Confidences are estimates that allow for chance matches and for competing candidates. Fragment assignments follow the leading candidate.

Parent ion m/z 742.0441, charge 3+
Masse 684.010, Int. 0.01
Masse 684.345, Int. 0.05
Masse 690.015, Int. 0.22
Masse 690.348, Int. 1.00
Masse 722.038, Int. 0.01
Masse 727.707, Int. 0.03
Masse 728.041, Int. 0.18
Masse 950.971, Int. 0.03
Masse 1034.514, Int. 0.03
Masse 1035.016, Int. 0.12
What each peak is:
1034.514: y_18^2+
690.015: y_18^3+
What it could be:
1. (carb)-IPAGTTYYLVNPHDHQNLK	very weak, 35%
Measured neutral mass: 2223.110 Da

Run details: Digestion of the proteins employed trypsin. For these measurements the instrument was LTQ Orbitrap and fragmentation was done by CID.